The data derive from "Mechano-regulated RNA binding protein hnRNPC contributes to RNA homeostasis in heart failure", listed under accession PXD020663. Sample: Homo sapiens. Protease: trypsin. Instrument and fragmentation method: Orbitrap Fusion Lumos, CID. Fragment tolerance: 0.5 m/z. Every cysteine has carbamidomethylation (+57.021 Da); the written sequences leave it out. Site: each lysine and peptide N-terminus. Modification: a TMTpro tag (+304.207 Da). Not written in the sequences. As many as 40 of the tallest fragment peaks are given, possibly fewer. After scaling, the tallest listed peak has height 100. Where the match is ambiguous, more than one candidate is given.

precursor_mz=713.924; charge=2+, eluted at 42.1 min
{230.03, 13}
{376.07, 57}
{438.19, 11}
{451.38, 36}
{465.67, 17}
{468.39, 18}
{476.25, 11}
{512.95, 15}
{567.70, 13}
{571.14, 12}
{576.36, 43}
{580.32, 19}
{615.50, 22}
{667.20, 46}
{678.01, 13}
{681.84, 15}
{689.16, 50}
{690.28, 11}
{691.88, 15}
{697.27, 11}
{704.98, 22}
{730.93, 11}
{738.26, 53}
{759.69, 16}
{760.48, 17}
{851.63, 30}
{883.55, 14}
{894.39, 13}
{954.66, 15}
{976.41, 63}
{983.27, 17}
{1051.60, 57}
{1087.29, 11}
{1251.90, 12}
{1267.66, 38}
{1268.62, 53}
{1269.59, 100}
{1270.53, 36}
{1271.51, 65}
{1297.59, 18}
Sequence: AAEIASEK
Confidence: 99%
Modified residues: only the fixed ones | Elemental formula: C50[13C]14H109N11[15N]4O20 | Theoretical neutral mass: 1425.8324 Da | Intensity explained: 46% | Cleavages seen: 6 of 7 | Species: Homo sapiens | Residues whose order the peaks leave open: A2-E3
Annotation:
451.38	y1
580.32	y2
667.20	y3
738.26	y4
851.63	y5
1051.60	y7
376.07	b1
576.36	b3
689.16	b4
760.48	b5
976.41	b7
704.98	precursor-H2O 2+
690.28	b4 isotope